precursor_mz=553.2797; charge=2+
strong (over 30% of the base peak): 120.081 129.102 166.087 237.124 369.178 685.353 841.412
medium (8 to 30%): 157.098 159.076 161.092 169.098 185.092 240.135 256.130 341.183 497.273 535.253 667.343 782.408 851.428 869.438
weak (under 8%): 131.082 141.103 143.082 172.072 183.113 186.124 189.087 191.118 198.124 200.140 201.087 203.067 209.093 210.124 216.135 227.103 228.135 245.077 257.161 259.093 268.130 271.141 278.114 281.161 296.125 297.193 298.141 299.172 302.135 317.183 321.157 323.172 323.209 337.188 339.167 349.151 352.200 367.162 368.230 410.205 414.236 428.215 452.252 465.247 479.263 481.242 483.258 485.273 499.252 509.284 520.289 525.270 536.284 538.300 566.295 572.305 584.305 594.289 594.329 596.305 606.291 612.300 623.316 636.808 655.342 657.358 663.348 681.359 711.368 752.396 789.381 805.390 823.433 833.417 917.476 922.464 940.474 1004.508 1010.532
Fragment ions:
166.087 → y1 +F
237.124 → y2 +A
789.381 → y8
917.476 → y9 +K
1004.508 → y10 +S
189.087 → b2 +TS
317.183 → b3 +K
414.236 → b4 +P
485.273 → b5 +A
685.353 → b7 +AE
782.408 → b8 +P
869.438 → b9 +S
940.474 → b10 +A
299.172 → b3-H2O
538.300 → b6-H2O
667.343 → b7-H2O
851.428 → b9-H2O
922.464 → b10-H2O
161.092 → a2
657.358 → a7
131.082 → int(SA-CO)
141.103 → int(PA-CO)
143.082 → int(AA)
157.098 → int(PS-CO)
159.076 → int(SA)
169.098 → int(PA)
185.092 → int(PS)
198.124 → int(SK-H2O)
201.087 → int(AE)
209.093 → int(EP-H2O)
216.135 → int(SK)
227.103 → int(EP)
240.135 → int(PAA)
256.130 → int(PSA)
297.193 → int(KPA)
298.141 → int(AEP)
368.230 → int(KPAA)
369.178 → int(PAAE)
120.081 → immonium F
Candidate: TSKPAAEPSAF
Match probability: 99%
Could also be: none in contention
Elemental formula: C49H76N12O17; Theoretical neutral mass: 1104.5451 Da; Matched intensity: 63%; Bonds covered: 9 of 10; From protein: Succinate dehydrogenase [ubiquinone] iron-sulfur subunit, mitochondrial (sdhb-1, Q09545); Neutral mass: 1104.545 Da; Stretches of unproven order: A6-E7

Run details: Organism: Caenorhabditis elegans. Sample conditions: strain: syp-4::ha(ie29); gfp::cosa-1(meIs8); genotype: HA-tagged SYP-4, GFP-tagged COSA-1; material: meiotic nuclei from germline; time: young adult (48 hours after L1); medium: peptone-enriched nematode growth medium with E. coli OP50; treatment: bait: anti-HA antibody (SYP-4::HA); extract: anti-HA immunoprecipitation, in-gel digestion. Proteolysis: chymotrypsin.